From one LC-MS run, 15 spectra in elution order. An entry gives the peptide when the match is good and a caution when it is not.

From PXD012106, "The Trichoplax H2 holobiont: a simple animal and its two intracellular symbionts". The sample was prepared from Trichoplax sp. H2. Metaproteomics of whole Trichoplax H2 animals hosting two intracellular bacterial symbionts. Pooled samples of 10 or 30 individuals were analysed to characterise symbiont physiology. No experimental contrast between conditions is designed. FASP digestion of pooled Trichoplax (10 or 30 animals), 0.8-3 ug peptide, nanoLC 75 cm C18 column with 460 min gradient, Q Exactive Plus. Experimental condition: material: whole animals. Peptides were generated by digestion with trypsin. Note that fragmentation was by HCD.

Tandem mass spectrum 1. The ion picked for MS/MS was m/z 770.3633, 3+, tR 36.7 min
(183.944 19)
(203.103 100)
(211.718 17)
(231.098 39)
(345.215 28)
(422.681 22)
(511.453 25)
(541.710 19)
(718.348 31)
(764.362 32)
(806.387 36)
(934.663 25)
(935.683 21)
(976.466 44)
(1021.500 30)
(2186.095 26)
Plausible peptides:
  ETRANMVEGSGSLEDQLENTK selected as M+1 - 55%
Annotated peaks: [(203.10, "a_2"), (231.10, "b_2"), (764.36, "prec-17^3"), (976.47, "y_8")]

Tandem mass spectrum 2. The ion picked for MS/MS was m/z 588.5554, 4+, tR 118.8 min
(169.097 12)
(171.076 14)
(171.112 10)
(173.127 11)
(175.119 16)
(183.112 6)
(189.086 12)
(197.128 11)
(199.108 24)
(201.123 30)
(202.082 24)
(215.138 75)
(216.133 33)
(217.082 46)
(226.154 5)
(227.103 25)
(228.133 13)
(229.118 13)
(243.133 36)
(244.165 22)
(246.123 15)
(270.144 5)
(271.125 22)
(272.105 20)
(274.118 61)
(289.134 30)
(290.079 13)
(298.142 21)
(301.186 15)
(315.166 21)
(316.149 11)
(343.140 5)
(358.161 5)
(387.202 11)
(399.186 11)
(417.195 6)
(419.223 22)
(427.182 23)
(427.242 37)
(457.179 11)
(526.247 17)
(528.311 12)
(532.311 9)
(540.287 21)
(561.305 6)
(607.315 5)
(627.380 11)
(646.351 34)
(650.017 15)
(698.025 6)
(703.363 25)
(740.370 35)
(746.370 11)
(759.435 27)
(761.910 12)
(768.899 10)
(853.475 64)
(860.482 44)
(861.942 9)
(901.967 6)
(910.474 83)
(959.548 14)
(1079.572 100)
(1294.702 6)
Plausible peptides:
  IEC[Carbamidomethyl]KPAEEVSKPEPEVNLGPK selected as M+1 - 99%
Explained intensity: 60%
Bonds covered: 13 of 20
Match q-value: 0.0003
From protein: Tr-type G domain-containing protein (TRIADDRAFT_53763, B3RQ36)
Protein positions: 108-128
Annotated peaks: [(169.10, "internal PA"), (171.11, "internal LG"), (199.11, "internal PE-28"), (201.12, "internal EV-28"), (215.14, "a_2"), (216.13, "internal SK"), (226.15, "y_2-18"), (227.10, "internal PE"), (228.13, "internal NL"), (229.12, "internal EV"), (243.13, "b_2"), (244.17, "y_2"), (289.13, "internal C[Carbamidomethyl]K"), (290.08, "internal EC[Carbamidomethyl]"), (301.19, "y_3"), (316.15, "internal EVS"), (358.16, "internal EEV"), (427.18, "internal PAEE"), (427.24, "y_8^2"), (526.25, "internal PAEEV"), (528.31, "y_5"), (540.29, "y_10^2"), (607.32, "y_17^3"), (627.38, "y_6"), (650.02, "y_18^3"), (703.36, "y_19^3"), (746.37, "y_20^3"), (761.91, "y_14^2"), (853.48, "y_8"), (861.94, "y_16^2"), (901.97, "y_17-17^2"), (910.47, "y_17^2"), (1079.57, "y_10"), (1294.70, "y_12")]

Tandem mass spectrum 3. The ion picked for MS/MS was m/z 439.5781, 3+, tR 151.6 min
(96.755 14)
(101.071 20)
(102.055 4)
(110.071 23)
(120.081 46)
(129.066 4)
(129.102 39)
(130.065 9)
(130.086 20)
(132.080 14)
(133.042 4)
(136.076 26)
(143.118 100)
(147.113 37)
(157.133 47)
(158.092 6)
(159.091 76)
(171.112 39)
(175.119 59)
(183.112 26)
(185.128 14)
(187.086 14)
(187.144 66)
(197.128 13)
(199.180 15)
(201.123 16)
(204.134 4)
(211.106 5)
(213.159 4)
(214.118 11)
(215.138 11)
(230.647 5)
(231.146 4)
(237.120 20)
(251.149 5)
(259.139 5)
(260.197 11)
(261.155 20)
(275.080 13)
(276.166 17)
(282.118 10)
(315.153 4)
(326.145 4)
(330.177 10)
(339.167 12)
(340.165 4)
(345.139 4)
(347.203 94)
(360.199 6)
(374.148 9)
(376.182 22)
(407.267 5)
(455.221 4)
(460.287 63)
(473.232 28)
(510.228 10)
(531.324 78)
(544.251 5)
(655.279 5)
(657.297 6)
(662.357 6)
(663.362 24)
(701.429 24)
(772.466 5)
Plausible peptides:
  AVVNC[Carbamidomethyl]AGIAIATR selected as M+1 - 99%
Explained intensity: 40%
Bonds covered: 8 of 12
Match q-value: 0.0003
From protein: 3-hydroxyacyl-CoA dehydrogenase type-2 (TRIADDRAFT_22420, B3RSU4)
Protein positions: 83-95
Annotated peaks: [(133.04, "Imm-C(cam)"), (143.12, "a_2"), (158.09, "y_1-17"), (171.11, "b_2"), (175.12, "y_1"), (230.65, "y_4^2"), (259.14, "y_2-17"), (276.17, "y_2"), (330.18, "y_3-17"), (347.20, "y_3"), (374.15, "internal VNC[Carbamidomethyl]"), (460.29, "y_4"), (531.32, "y_5"), (544.25, "b_5"), (655.28, "b_7-17"), (701.43, "y_7"), (772.47, "y_8")]

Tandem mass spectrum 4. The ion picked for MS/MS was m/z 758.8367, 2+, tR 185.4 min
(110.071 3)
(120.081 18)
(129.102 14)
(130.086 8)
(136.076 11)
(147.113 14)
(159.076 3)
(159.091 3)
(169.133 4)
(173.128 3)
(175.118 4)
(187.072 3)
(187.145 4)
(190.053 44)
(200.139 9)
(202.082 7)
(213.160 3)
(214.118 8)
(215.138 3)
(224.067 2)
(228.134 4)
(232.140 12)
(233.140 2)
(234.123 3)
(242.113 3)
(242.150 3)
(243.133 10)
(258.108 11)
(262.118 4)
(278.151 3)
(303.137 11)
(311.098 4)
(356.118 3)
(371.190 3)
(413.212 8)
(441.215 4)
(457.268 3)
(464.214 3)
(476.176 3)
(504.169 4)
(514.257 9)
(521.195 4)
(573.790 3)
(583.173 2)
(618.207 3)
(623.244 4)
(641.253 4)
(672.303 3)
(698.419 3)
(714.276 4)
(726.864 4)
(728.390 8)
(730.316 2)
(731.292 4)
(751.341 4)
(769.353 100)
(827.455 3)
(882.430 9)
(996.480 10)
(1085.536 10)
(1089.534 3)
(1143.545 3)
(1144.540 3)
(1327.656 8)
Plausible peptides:
  GN[Deamidated]SNFNIPGSSYMK - 85%
  GNSN[Deamidated]FNIPGSSYMK - 10%
Explained intensity: 54%
Bonds covered: 9 of 13
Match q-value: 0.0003
From protein: Metallo-beta-lactamase domain-containing protein (TRIADDRAFT_37642, B3RTI2)
Protein positions: 599-612
Annotated peaks, taking the likeliest candidate: [(120.08, "Imm-F"), (129.10, "y_1-18"), (130.09, "y_1-17"), (136.08, "Imm-Y"), (147.11, "y_1"), (200.14, "internal NI-28"), (202.08, "internal SN"), (228.13, "internal NI"), (234.12, "internal NF-28"), (242.11, "internal PGS"), (262.12, "internal NF"), (278.15, "y_2"), (356.12, "b_4-18"), (441.22, "y_3"), (504.17, "b_5-17"), (521.20, "b_5"), (618.21, "b_6-17"), (623.24, "internal PGSSYM"), (672.30, "y_6"), (730.32, "y_13^2"), (731.29, "b_7-17"), (751.34, "y_7-18"), (769.35, "y_7"), (882.43, "y_8"), (996.48, "y_9"), (1143.55, "y_10"), (1144.54, "y_10 iso1")]

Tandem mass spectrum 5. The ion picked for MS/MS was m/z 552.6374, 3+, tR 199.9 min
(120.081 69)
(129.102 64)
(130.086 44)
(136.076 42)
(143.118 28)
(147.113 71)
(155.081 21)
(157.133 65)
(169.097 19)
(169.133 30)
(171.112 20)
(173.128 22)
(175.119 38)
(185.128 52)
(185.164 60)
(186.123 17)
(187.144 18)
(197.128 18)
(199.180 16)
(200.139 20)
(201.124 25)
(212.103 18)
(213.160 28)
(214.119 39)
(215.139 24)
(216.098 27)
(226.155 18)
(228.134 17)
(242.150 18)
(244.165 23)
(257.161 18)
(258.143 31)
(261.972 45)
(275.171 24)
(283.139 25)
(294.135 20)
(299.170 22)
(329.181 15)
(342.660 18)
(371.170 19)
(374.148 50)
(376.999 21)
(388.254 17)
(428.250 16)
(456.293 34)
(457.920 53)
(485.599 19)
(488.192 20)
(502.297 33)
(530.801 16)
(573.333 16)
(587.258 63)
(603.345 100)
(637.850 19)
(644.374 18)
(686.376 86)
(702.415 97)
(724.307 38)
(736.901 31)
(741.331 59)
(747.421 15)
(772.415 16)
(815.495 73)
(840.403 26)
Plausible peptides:
  VNC[Carbamidomethyl]VNPGVIVTNLQK selected as M+1 - 99%
Explained intensity: 43%
Bonds covered: 11 of 14
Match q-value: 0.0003
From protein: Ketoreductase domain-containing protein (TRIADDRAFT_50287, B3RXK8)
Protein positions: 167-181
Annotated peaks: [(129.10, "y_1-18"), (130.09, "y_1-17"), (147.11, "y_1"), (186.12, "a_2"), (214.12, "b_2"), (257.16, "y_2-18"), (258.14, "y_2-17"), (275.17, "y_2"), (329.18, "internal TNL"), (374.15, "b_3"), (388.25, "y_3"), (428.25, "internal IVTN"), (488.19, "internal NC[Carbamidomethyl]VN"), (502.30, "y_4"), (587.26, "b_5"), (603.35, "y_5"), (702.42, "y_6"), (724.31, "b_7-17"), (741.33, "b_7"), (815.50, "y_7"), (840.40, "b_8")]

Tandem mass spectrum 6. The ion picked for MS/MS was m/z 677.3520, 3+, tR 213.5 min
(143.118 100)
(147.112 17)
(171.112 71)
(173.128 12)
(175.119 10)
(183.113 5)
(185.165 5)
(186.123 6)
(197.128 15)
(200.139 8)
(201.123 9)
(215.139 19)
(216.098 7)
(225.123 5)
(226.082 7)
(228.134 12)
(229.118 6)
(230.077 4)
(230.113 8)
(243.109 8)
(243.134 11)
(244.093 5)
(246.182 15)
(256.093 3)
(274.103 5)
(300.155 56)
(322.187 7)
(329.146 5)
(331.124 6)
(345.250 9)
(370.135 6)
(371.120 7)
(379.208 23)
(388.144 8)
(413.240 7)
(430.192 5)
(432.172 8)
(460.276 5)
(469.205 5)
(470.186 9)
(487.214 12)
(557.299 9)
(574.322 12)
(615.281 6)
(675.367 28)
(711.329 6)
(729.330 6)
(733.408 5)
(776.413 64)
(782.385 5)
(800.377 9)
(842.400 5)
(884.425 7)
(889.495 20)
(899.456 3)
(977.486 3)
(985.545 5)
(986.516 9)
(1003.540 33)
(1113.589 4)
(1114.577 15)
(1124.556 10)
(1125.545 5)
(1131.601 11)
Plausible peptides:
  AVEIN[Deamidated]GTNVQNLTTNDVVK - 80%
  AVEINGTN[Deamidated]VQNLTTNDVVK - 15%
From protein: PDZ domain-containing protein (TRIADDRAFT_52081, B3RLQ2)
Protein positions: 169-187
Annotated peaks, taking the likeliest candidate: [(143.12, "a_2"), (147.11, "y_1"), (171.11, "b_2"), (173.13, "y_3^2"), (197.13, "internal LT-18"), (200.14, "internal VQ-28"), (201.12, "internal VE-28"), (215.14, "internal LT"), (216.10, "internal TN"), (225.12, "internal EI-18"), (228.13, "internal VQ"), (229.12, "internal VE"), (230.08, "internal ND"), (243.11, "internal QN"), (243.13, "internal EI"), (246.18, "y_2"), (256.09, "internal N[Deamidated]GT-18"), (274.10, "internal N[Deamidated]GT"), (300.16, "b_3"), (329.15, "internal NDV"), (331.12, "internal TND"), (345.25, "y_3"), (388.14, "internal N[Deamidated]GTN"), (413.24, "b_4"), (430.19, "internal TNDV"), (432.17, "internal TTND"), (460.28, "y_4"), (574.32, "y_5"), (675.37, "y_6"), (776.41, "y_7"), (800.38, "b_8"), (889.50, "y_8"), (986.52, "y_9-17"), (1003.54, "y_9"), (1113.59, "y_10-18"), (1114.58, "y_10-17"), (1131.60, "y_10")]

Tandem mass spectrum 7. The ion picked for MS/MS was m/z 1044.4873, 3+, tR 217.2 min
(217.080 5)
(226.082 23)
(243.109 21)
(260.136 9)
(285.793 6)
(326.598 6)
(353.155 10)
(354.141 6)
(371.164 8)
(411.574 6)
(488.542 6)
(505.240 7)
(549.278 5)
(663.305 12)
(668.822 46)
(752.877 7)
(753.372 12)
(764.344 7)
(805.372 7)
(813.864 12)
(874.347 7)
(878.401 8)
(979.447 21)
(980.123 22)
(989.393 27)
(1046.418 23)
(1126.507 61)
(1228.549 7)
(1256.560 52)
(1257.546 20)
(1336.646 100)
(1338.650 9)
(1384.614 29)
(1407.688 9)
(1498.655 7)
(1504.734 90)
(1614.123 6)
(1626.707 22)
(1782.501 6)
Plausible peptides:
  DTWGEREDGPIQNQPAPIFTNTGTSQDR selected as M+1 - 99%
Explained intensity: 78%
Bonds covered: 15 of 27
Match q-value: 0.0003
From protein: Synaptosomal-associated protein (TRIADDRAFT_63490, B3RKY2)
Protein positions: 106-133
Annotated peaks: [(217.08, "b_2"), (243.11, "internal QN"), (371.16, "internal QNQ"), (505.24, "y_4"), (663.31, "y_6"), (668.82, "y_12^2"), (752.88, "y_14^2"), (753.37, "y_14^2 iso1"), (764.34, "y_7"), (813.86, "b_14^2"), (878.40, "y_8"), (979.45, "y_9"), (989.39, "b_8"), (1046.42, "b_9"), (1126.51, "y_10"), (1256.56, "b_11"), (1336.65, "y_12"), (1384.61, "b_12"), (1407.69, "y_13"), (1498.66, "b_13"), (1504.73, "y_14"), (1626.71, "b_14")]

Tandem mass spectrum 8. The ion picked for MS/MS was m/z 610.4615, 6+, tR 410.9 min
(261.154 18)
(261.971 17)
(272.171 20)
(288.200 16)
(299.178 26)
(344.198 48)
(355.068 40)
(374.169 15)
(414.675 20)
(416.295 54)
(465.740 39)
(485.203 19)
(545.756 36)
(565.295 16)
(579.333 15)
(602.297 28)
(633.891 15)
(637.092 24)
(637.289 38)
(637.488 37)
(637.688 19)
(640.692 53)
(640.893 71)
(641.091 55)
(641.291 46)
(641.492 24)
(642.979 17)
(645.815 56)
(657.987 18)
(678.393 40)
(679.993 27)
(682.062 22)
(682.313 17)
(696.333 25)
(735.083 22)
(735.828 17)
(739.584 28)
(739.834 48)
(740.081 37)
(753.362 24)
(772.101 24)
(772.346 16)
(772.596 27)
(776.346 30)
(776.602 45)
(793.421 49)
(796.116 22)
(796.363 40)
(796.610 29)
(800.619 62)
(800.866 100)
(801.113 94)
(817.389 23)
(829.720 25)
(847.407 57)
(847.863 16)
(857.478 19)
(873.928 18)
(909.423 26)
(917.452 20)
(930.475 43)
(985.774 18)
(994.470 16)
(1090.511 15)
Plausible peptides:
  VLMLPFTETHDASQDHSLQNTSLC[Carbamidomethyl]HDFDKLR selected as M+2 - 98%
Explained intensity: 31%
Bonds covered: 16 of 30
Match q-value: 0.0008
From protein: Vinculin (TRIADDRAFT_52110, B3RLT1)
Protein positions: 242-272
Annotated peaks: [(288.20, "y_2"), (344.20, "b_3"), (416.30, "y_3"), (465.74, "y_7^2"), (545.76, "y_8^2"), (602.30, "y_9^2"), (637.29, "b_17^3"), (645.82, "y_10^2"), (678.39, "y_5"), (696.33, "y_11^2"), (753.36, "y_12^2"), (793.42, "y_6"), (817.39, "y_13^2"), (829.72, "y_21^3"), (873.93, "y_14^2"), (909.42, "b_24^3"), (917.45, "y_15^2"), (930.48, "y_7"), (985.77, "y_25^3"), (1090.51, "y_8")]

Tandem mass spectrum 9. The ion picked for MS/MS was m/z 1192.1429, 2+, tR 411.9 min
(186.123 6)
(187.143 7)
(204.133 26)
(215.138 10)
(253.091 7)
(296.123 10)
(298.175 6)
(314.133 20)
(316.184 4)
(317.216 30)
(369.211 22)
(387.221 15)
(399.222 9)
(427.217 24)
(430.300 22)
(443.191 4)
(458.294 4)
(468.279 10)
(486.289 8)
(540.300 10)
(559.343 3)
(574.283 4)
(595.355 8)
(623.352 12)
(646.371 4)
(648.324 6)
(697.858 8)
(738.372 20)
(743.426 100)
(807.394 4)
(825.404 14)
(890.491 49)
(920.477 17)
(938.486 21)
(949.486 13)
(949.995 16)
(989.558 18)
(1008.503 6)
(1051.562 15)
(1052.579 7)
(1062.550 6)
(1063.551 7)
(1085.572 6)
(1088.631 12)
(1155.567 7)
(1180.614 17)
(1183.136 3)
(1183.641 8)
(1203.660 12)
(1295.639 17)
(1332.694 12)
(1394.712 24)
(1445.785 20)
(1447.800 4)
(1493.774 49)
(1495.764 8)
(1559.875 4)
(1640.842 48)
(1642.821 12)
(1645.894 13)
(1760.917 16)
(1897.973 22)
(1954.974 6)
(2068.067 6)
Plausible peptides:
  TLTAVHDSILEDVVFPSEIIGK - 75%
Annotated peaks: [(186.12, "y_2-18"), (187.14, "a_2"), (204.13, "y_2"), (215.14, "b_2"), (253.09, "internal HD"), (296.12, "internal PSE-18"), (298.18, "b_3-18"), (314.13, "internal PSE"), (316.18, "b_3"), (317.22, "y_3"), (369.21, "b_4-18"), (387.22, "b_4"), (427.22, "internal PSEI"), (430.30, "y_4"), (458.29, "a_5"), (468.28, "b_5-18"), (486.29, "b_5"), (540.30, "internal PSEII"), (559.34, "y_5"), (595.36, "a_6"), (623.35, "b_6"), (646.37, "y_6"), (648.32, "b_12^2"), (697.86, "b_13^2"), (738.37, "b_7"), (743.43, "y_7"), (807.39, "b_8-18"), (825.40, "b_8"), (890.49, "y_8"), (920.48, "b_9-18"), (938.49, "b_9"), (949.49, "y_17^2"), (950.00, "y_17^2 iso1"), (989.56, "y_9"), (1051.56, "b_10"), (1088.63, "y_10"), (1180.61, "b_11"), (1183.14, "prec-18^2"), (1183.64, "prec-18^2 iso1"), (1203.66, "y_11"), (1295.64, "b_12"), (1332.69, "y_12"), (1394.71, "b_13"), (1445.79, "y_13"), (1493.77, "b_14"), (1640.84, "b_15"), (1645.89, "y_15"), (1760.92, "y_16"), (1897.97, "y_17"), (2068.07, "y_19")]

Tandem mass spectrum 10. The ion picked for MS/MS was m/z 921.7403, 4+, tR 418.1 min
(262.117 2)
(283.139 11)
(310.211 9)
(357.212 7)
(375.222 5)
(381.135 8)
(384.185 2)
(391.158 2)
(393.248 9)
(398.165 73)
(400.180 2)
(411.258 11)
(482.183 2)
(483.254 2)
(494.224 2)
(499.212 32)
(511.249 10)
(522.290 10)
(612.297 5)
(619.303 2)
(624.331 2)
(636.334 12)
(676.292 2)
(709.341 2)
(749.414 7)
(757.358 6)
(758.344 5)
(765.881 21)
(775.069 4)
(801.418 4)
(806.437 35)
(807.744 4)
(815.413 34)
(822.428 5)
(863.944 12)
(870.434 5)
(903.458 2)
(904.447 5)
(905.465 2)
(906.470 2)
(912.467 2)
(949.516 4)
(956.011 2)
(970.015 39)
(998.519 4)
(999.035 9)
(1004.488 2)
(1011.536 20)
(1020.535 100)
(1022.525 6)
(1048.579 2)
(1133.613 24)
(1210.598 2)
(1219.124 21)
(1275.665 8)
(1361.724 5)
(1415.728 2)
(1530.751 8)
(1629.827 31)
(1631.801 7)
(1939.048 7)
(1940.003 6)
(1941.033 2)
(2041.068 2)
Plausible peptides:
  IVYEDHIIRFEDVPLVTPNADLLVDGLNFEVK selected as M+1 - 99%
Explained intensity: 82%
Bonds covered: 17 of 31
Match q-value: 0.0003
From protein: ABC transporter domain-containing protein (TRIADDRAFT_54985, B3RQH0)
Protein positions: 371-402
Annotated peaks: [(262.12, "internal NF"), (283.14, "internal PNA"), (310.21, "internal VPL"), (357.21, "y_3-18"), (375.22, "y_3"), (384.19, "internal TPNA"), (391.16, "internal NFE"), (398.17, "internal PNAD"), (400.18, "internal DGLN"), (411.26, "internal PLVT"), (483.25, "b_8-18^2"), (511.25, "internal PNADL"), (522.29, "y_4"), (619.30, "y_5-17"), (624.33, "internal PNADLL"), (636.33, "y_5"), (749.41, "y_6"), (757.36, "b_6"), (765.88, "b_12^2"), (806.44, "y_7"), (815.41, "b_13^2"), (822.43, "y_15^2"), (863.94, "b_14^2"), (870.43, "b_7"), (903.46, "y_8-18"), (904.45, "y_8-17"), (970.02, "b_16^2"), (1011.54, "b_17-18^2"), (1020.54, "y_9"), (1133.61, "y_10"), (1210.60, "b_21-17^2"), (1219.12, "b_21^2"), (1275.67, "b_22^2"), (1361.72, "y_12"), (1415.73, "b_11"), (1530.75, "b_12"), (1629.83, "b_13"), (1939.05, "b_16"), (1940.00, "y_18-17")]

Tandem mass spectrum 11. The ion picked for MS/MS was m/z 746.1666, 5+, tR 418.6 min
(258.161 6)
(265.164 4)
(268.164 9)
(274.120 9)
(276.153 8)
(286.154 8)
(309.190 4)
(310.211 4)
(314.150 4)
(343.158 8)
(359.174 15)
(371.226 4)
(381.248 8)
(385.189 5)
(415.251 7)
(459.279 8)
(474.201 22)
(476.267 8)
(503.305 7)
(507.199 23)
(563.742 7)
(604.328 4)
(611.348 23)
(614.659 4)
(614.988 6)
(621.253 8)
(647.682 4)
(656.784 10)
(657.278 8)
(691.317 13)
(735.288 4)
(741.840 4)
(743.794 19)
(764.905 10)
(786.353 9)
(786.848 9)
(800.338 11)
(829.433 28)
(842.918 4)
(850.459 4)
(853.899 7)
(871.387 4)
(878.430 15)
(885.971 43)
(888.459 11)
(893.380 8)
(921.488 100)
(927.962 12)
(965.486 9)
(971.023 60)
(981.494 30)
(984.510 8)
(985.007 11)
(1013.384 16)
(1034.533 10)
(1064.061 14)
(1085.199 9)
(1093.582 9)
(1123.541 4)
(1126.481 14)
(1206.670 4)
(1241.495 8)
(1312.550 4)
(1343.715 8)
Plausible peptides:
  MNLDPFEGHSDQDLWVALENAHLKDFVQSLEK selected as M+1 - 99%
Explained intensity: 55%
Bonds covered: 17 of 31
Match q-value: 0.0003
From protein: Multidrug resistance-associated protein 1 (TRIADDRAFT_50946, B3S9B6)
Protein positions: 1178-1209
Annotated peaks: [(258.16, "internal WV-28"), (276.15, "y_2"), (286.15, "internal WV"), (343.16, "internal NLD"), (359.17, "b_3"), (371.23, "y_3-18"), (474.20, "b_4"), (476.27, "y_4"), (604.33, "y_5"), (614.66, "y_16^3"), (614.99, "y_16^3 iso1"), (647.68, "y_17^3"), (735.29, "b_13-17^2"), (743.79, "b_13^2"), (764.91, "y_13^2"), (800.34, "b_14^2"), (829.43, "y_14^2"), (850.46, "y_7"), (885.97, "y_15^2"), (893.38, "b_15^2"), (921.49, "y_16^2"), (965.49, "y_8"), (971.02, "y_17^2"), (1064.06, "y_18^2"), (1093.58, "y_9"), (1206.67, "y_10"), (1343.72, "y_11")]

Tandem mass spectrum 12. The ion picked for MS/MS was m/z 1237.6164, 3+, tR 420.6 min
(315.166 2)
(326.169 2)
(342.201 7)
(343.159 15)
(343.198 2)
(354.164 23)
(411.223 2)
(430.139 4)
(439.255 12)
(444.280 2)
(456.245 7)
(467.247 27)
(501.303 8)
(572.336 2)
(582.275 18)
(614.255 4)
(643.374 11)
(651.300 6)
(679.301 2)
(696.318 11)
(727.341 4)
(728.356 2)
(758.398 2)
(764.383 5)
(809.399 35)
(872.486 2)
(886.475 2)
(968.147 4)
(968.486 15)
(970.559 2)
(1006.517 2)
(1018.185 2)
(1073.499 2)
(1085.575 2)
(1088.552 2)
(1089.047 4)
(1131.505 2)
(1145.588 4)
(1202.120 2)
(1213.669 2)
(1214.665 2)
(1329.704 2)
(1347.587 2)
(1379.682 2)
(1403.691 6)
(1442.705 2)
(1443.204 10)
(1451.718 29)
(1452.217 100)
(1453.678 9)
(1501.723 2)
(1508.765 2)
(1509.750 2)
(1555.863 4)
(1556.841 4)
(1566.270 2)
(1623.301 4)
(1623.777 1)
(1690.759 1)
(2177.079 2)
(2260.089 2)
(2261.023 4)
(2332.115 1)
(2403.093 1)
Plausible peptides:
  VTM[Oxidation]ADISVALQLYQ[Deamidated]TASESEILDGAIYSSYRLGK selected as M+1 - 25%
  VTM[Oxidation]ADISVALQLYQTASESEILDGAIYSSYRLGK selected as M+2 - 25%
  VTM[Oxidation]ADISVALQ[Deamidated]LYQTASESEILDGAIYSSYRLGK selected as M+1 - 5%
Annotated peaks, taking the likeliest candidate: [(886.48, "y_16^2"), (1145.59, "b_11"), (1214.67, "y_11"), (1329.70, "y_12"), (1403.69, "y_25^2"), (1555.86, "y_14")]

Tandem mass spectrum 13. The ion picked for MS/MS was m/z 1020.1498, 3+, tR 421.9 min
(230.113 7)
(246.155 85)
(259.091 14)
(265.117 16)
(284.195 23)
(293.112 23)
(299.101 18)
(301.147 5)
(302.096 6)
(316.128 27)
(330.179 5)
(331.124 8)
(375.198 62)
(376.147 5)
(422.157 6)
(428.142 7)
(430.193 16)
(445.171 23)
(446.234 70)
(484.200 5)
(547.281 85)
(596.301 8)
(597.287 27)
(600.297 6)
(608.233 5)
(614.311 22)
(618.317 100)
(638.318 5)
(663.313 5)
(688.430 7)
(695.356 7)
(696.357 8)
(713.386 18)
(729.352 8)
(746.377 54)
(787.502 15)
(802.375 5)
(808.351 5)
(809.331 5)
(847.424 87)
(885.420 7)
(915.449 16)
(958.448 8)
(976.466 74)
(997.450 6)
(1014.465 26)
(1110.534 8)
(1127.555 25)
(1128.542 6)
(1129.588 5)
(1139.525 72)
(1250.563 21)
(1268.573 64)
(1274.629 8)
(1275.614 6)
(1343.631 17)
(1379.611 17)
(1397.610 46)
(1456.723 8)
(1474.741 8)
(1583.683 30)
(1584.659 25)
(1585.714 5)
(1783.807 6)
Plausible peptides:
  MEKEAMQSIKALVSN[Deamidated]EEYETQATAEAR - 70%
  MEKEAMQ[Deamidated]SIKALVSNEEYETQATAEAR - 10%
  MEKEAMQSIKALVSNEEYETQATAEAR selected as M+1 - 5%
From protein: 5'-deoxynucleotidase HDDC2 (TRIADDRAFT_61133, B3SA48)
Protein positions: 93-119
Annotated peaks, taking the likeliest candidate: [(230.11, "internal TQ"), (246.16, "y_2"), (259.09, "internal EE"), (265.12, "internal EY-28"), (284.20, "internal ALV"), (293.11, "internal EY"), (301.15, "y_6-17^2"), (375.20, "y_3"), (422.16, "internal EEY"), (430.19, "internal ETQA"), (446.23, "y_4"), (547.28, "y_5"), (618.32, "y_6"), (729.35, "y_7-17"), (746.38, "y_7"), (847.42, "y_8"), (958.45, "y_9-18"), (976.47, "y_9"), (1014.47, "prec-17^3"), (1139.53, "y_10"), (1250.56, "y_11-18"), (1268.57, "y_11"), (1379.61, "y_12-18"), (1397.61, "y_12")]

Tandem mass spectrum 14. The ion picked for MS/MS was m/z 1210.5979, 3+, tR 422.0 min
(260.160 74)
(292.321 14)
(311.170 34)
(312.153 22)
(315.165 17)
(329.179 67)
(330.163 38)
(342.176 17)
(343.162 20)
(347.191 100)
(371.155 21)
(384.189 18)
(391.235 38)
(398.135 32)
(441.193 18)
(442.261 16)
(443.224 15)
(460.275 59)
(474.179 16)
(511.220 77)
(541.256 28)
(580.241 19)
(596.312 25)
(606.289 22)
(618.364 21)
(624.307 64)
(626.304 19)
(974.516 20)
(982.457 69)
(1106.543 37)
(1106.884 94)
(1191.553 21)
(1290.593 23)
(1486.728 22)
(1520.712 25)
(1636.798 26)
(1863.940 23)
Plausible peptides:
  YSM[Oxidation]ILSDGVLTNLNVEPDGTGLTC[Carbamidomethyl]SLSNSILSQL selected as M+2 - 55%
Annotated peaks: [(260.16, "y_2"), (315.17, "internal LSN"), (329.18, "y_3-18"), (330.16, "y_3-17"), (342.18, "internal NLN"), (343.16, "internal NVE"), (347.19, "y_3"), (371.16, "internal PDGT"), (398.14, "b_3"), (441.19, "internal VEPD"), (442.26, "y_4-18"), (443.22, "internal TNLN"), (460.28, "y_4"), (511.22, "b_4"), (541.26, "internal PDGTGL"), (596.31, "a_5"), (606.29, "b_5-18"), (624.31, "b_5"), (982.46, "b_9"), (1520.71, "b_14-17"), (1636.80, "b_15")]

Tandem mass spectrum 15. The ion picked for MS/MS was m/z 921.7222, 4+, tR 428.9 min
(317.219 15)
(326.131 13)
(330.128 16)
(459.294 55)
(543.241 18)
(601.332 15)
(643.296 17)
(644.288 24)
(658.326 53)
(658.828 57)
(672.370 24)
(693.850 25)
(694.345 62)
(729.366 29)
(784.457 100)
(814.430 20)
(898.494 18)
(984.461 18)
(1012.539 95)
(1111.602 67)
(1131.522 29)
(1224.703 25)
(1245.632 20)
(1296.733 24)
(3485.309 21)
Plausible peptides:
  DLDQATPKDFIAAAEEVDAVTWALVNNPEVAAGLK selected as M+2 - 90%
Explained intensity: 88%
Bonds covered: 14 of 34
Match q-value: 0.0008
From protein: Protein disulfide-isomerase (TRIADDRAFT_52862, B3RMN2)
Protein positions: 144-178
Annotated peaks: [(317.22, "y_3"), (326.13, "b_3-18"), (330.13, "internal AEE"), (459.29, "y_5"), (543.24, "b_5"), (601.33, "internal PKDFI"), (644.29, "b_6"), (658.33, "b_12^2"), (658.83, "b_12^2 iso1"), (672.37, "internal PKDFIA"), (693.85, "b_13^2"), (694.35, "b_13^2 iso1"), (729.37, "b_14^2"), (784.46, "y_8"), (898.49, "y_9"), (984.46, "b_9"), (1012.54, "y_10"), (1111.60, "y_11"), (1131.52, "b_10"), (1224.70, "y_12")]